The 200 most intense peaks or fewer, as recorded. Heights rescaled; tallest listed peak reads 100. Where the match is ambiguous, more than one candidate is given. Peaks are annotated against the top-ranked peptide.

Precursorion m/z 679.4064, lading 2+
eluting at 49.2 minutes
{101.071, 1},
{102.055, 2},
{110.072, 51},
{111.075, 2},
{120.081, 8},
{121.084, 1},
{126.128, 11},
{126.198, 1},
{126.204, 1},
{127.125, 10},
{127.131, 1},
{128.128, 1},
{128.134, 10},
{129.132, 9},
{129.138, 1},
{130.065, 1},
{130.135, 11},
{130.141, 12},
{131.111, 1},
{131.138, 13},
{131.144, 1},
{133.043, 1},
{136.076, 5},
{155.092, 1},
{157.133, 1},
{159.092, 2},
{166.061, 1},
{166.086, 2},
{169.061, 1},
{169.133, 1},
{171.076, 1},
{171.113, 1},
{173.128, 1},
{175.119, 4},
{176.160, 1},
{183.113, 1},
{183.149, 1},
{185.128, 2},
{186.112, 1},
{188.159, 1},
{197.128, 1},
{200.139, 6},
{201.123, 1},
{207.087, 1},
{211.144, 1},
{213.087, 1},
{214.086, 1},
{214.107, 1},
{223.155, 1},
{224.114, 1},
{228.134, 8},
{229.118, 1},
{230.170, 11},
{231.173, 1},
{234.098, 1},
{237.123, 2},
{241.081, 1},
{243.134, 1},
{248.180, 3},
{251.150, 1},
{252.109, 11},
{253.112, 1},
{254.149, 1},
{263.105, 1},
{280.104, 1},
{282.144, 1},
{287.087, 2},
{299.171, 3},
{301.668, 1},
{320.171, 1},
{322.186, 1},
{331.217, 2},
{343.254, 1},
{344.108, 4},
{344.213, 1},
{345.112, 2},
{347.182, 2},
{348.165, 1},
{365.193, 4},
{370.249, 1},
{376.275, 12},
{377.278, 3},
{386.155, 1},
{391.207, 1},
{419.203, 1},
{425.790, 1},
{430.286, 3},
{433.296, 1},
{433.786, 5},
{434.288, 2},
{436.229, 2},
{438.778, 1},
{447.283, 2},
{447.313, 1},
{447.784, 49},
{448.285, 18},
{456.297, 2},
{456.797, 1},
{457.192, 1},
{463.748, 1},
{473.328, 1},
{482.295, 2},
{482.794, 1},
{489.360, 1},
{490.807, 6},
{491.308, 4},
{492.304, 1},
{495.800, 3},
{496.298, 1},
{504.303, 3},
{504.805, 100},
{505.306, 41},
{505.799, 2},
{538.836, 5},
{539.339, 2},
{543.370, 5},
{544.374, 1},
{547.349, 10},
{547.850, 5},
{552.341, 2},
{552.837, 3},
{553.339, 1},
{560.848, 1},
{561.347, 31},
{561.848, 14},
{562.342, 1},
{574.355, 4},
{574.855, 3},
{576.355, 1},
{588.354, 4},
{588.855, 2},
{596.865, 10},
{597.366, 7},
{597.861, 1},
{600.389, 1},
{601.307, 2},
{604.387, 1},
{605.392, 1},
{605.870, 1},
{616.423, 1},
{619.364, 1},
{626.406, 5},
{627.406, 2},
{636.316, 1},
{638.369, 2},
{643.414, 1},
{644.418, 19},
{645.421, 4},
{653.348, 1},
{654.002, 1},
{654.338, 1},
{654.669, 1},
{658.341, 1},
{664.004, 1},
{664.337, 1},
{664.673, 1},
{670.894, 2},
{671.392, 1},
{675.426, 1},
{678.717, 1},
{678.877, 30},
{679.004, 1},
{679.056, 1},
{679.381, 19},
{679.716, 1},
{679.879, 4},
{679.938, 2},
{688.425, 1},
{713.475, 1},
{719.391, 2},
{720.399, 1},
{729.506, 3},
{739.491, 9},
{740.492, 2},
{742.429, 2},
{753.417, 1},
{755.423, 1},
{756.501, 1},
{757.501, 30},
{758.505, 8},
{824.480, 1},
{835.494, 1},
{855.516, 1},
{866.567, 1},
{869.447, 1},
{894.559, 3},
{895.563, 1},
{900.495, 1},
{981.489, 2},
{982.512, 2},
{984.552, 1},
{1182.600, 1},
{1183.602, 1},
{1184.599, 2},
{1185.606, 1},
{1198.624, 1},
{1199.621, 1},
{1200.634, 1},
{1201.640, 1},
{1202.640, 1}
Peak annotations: 166.09 is y1 | 237.12 is y2 | 601.31 is y5 | 331.22 is b1 | 430.29 is b2 | 543.37 is b3 | 644.42 is b4 | 757.50 is b5 | 894.56 is b6 | 447.78 is b6++ | 504.81 is b7++ | 561.35 is b8++ | 596.87 is b9++ | 626.41 is b4-H2O | 739.49 is b5-H2O | 438.78 is b6-H2O++ | 495.80 is b7-H2O++ | 552.34 is b8-H2O++ | 552.84 is b8-NH3++ | 588.35 is b9-NH3++ | 616.42 is a4 | 729.51 is a5 | 866.57 is a6 | 670.89 is p-NH3++ | 157.13 is internal-LA-CO | 185.13 is internal-LA | 200.14 is internal-NL-CO | 223.16 is internal-IH-CO | 224.11 is internal-HN-CO | 228.13 is internal-NL | 251.15 is internal-IH | 252.11 is internal-HN | 299.17 is internal-NLA | 365.19 is internal-IHN | 436.23 is internal-HNLA | 110.07 is immonium H | 120.08 is immonium F | 230.17 is intact tag | 126.13 is reporter | 127.13 is reporter | 127.13 is reporter | 128.13 is reporter | 128.13 is reporter | 129.13 is reporter | 129.14 is reporter | 130.14 is reporter | 130.14 is reporter | 131.14 is reporter | 131.14 is reporter | 111.08 is immonium H isotope | 121.08 is immonium F isotope | 231.17 is intact tag isotope | 253.11 is internal-HN isotope | 448.29 is b6++ isotope | 496.30 is b7-H2O++ isotope | 505.31 is b7++ isotope | 544.37 is b3 isotope | 553.34 is b8-NH3++ isotope | 561.85 is b8++ isotope | 588.86 is b9-NH3++ isotope | 597.37 is b9++ isotope | 627.41 is b4-H2O isotope | 645.42 is b4 isotope | 671.39 is p-NH3++ isotope | 740.49 is b5-H2O isotope | 758.51 is b5 isotope | 895.56 is b6 isotope
Candidates, best first:
- [+229.1629]-TVLTIHNLAF (99%)
Formula: C61[13C]4H105N14[15N]O16; Intensity explained: 70%; Backbone bonds with an ion: 9 of 9; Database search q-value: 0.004; From protein: Glycogen synthase (glgA, A0ABX6NBJ3); Protein positions: 167-176

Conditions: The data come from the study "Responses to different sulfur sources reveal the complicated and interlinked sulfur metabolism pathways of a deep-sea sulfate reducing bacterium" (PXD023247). The sample was taken from Oceanidesulfovibrio marinus. The proteins had been digested by trypsin. Which instrument and fragmentation? Q Exactive Plus and HCD.